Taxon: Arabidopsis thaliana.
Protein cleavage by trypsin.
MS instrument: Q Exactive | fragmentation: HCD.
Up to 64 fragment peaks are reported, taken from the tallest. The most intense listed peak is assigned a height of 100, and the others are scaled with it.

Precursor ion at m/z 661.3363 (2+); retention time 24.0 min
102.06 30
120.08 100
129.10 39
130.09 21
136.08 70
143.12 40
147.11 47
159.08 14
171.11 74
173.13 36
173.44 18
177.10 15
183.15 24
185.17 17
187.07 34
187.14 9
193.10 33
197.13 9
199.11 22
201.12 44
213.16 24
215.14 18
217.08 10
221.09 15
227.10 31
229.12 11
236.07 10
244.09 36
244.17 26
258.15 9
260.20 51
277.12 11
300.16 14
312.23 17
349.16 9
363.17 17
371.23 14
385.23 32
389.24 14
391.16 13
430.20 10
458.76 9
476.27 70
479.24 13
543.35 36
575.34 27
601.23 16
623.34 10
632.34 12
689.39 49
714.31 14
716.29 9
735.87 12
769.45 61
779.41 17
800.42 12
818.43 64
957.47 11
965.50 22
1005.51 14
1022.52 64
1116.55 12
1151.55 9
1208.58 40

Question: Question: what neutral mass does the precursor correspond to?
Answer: Subtract 1.00728 from the m/z and multiply the result by 2: 1320.658 Da.

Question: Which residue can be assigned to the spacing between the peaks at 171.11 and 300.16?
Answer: The interval measures 129.05 and matches glutamate (E), residue mass 129.04.

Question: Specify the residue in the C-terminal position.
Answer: Lysine, symbol K.

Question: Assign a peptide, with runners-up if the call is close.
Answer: IGEGFENVSELK - 99%

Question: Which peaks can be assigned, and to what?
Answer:
120.08,immonium F
171.11,b2
476.27,y4
818.43,y7
1022.52,y9
260.20,y2
689.39,y6
147.11,y1
1208.58,y11
143.12,a2
129.10,y1-18
244.09,internal EN
187.07,internal GE
102.06,immonium E
575.34,y5
965.50,y8
130.09,y1-17
371.23,y3-18
159.08,internal GE-28
300.16,b3
389.24,y3
391.16,internal FEN
800.42,y7-18
277.12,internal FE
217.08,internal SE
430.20,internal ENVS
1151.55,y10

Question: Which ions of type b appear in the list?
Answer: b2 and b3.

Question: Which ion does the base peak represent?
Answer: Peak at m/z 120.08, assigned immonium F: the immonium ion of phenylalanine.

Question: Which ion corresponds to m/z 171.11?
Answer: The peak at m/z 171.11 comes from b2, that is, the first 2 residues (IG), charge 1+.